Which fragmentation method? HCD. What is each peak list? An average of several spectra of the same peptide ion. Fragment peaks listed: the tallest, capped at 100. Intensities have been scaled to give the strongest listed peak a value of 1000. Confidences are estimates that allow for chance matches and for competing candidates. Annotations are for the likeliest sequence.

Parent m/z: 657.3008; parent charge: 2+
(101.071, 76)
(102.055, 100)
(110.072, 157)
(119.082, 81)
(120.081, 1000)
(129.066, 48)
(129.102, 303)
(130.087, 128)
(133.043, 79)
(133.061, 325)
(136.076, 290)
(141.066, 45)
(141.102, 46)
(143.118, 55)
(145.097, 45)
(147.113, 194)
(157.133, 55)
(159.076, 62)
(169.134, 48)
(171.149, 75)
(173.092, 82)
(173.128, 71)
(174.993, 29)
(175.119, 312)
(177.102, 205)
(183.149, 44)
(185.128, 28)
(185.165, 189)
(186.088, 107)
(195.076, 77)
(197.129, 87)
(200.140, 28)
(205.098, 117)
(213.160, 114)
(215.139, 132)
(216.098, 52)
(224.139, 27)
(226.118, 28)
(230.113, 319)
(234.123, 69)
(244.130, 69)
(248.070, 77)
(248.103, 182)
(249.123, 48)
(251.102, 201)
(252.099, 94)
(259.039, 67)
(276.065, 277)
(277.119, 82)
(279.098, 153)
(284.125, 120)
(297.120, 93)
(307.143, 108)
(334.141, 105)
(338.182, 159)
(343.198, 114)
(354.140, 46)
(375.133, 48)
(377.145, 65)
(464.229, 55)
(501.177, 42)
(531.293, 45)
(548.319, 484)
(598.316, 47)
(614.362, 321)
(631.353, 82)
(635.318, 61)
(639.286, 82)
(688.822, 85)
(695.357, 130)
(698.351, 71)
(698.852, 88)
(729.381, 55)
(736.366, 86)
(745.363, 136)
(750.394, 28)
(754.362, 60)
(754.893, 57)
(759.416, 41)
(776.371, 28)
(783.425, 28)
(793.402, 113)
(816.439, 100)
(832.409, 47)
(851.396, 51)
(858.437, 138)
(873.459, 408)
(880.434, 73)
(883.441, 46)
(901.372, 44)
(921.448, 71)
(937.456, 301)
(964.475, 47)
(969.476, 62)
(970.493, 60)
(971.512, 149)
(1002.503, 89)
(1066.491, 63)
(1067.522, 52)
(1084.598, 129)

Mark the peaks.
mz,ion
175.119,y1 +R
338.182,y2 +Y
548.319,y4 +PL
695.357,y5 +M(ox)
880.434,y7 +GQ
937.456,y8 +G
1066.491,y9 +E
248.103,b2 +(carb)-GF
377.145,b3 +E
531.293,y4-NH3
631.353,y5-CH4SO
759.416,y6-CH4SO
816.439,y7-CH4SO
873.459,y8-CH4SO
1002.503,y9-CH4SO
334.141,int FEG
101.071,imm. Q
102.055,imm. E
120.081,imm. F
136.076,imm. Y

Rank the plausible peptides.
{"(carb)-GFEGGQM(ox)PLYR": "very strong, 99%"}

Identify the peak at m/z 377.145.
m/z 377.145 is due to b3, that is, the first 3 residues (GFE), charge 1+.